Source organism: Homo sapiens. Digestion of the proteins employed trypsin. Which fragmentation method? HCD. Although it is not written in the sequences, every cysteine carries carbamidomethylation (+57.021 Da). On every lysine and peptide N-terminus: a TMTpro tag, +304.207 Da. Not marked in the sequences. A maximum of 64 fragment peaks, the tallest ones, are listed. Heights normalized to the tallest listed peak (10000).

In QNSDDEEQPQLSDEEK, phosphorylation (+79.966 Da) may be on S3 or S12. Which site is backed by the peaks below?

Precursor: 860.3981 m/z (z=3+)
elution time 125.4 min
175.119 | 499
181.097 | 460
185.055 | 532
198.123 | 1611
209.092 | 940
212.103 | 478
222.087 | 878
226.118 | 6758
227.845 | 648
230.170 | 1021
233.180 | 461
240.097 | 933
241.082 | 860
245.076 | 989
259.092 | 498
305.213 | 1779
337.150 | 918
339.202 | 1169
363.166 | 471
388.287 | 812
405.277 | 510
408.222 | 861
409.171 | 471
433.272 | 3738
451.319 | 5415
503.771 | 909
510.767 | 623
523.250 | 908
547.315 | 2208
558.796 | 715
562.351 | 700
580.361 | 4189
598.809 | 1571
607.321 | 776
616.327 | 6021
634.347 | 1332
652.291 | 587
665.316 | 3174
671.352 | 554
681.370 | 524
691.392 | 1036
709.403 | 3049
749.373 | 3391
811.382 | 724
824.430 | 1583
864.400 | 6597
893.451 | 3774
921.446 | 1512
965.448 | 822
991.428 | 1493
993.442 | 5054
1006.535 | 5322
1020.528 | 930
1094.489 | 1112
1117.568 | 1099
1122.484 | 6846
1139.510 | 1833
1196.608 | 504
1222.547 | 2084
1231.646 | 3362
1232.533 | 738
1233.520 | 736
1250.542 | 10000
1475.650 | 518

S12 is the site: QNSDDEEQPQLS[Phospho]DEEK. ion(s): b5 at 864.400, b7 at 1122.484 and b8 at 1250.542 | fits: S12 | does not fit: S3.

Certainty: high
Peak identities: 451.32 = y1, 580.36 = y2, 709.40 = y3, 824.43 = y4, 991.43 = y5, 665.32 = y8++, 433.27 = b1, 547.32 = b2, 634.35 = b3, 749.37 = b4, 864.40 = b5, 993.44 = b6, 1122.48 = b7, 1250.54 = b8, 1475.65 = b10, 562.35 = y2-H2O, 691.39 = y3-H2O, 893.45 = y5-H3PO4, 1006.54 = y6-H3PO4, 503.77 = y6-H3PO4++, 1231.65 = y8-H3PO4, 1232.53 = b8-H2O, 1233.52 = b8-NH3, 405.28 = a1, 965.45 = a6, 1094.49 = a7, 1222.55 = a8, 198.12 = int(QP-CO), 226.12 = int(QP), 241.08 = int(EE-H2O), 245.08 = int(DE), 259.09 = int(EE), 339.20 = int(PQL), 305.21 = tag ion